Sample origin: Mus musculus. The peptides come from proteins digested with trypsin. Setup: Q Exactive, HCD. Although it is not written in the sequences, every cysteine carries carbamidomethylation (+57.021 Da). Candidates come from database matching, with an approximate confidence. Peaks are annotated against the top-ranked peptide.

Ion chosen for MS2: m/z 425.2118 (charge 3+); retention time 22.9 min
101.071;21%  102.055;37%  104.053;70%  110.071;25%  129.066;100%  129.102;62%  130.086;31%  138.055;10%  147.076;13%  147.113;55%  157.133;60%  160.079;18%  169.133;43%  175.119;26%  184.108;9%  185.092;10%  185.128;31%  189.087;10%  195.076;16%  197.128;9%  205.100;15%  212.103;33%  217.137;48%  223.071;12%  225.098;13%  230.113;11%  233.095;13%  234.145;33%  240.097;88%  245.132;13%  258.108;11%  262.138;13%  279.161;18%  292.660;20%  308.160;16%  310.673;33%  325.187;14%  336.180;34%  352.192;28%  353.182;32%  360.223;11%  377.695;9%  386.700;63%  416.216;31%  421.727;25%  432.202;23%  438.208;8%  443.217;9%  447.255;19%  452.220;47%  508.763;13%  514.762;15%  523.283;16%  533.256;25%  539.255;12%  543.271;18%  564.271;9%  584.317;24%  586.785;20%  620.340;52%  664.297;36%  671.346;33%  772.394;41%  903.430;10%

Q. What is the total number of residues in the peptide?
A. 11 residues long.

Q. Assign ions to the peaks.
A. 101.071: immonium Q | 102.055: a1 | 104.053: immonium M | 110.071: immonium H | 129.102: y1-H2O | 130.086: y1-NH3 | 147.113: y1 | 189.087: int. TS | 205.100: int. MT-CO | 217.137: int. LM-CO | 225.098: int. SH | 230.113: a2 | 233.095: int. MT | 234.145: y2 | 240.097: b2-H2O | 245.132: int. LM | 258.108: b2 | 292.660: y5^2+ | 336.180: y6^2+ | 353.182: b3-H2O | 377.695: y7-H2O^2+ | 386.700: y7^2+ | 438.208: int. SHNV | 443.217: y8-H2O^2+ | 447.255: y4 | 452.220: y8^2+ | 508.763: y9^2+ | 584.317: y5 | 671.346: y6 | 772.394: y7 | 903.430: y8

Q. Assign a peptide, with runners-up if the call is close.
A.
1) EQLMTSHNVSK | 0.99

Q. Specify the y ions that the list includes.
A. y1, y2, y4, y5, y6, y7, y8 and y9.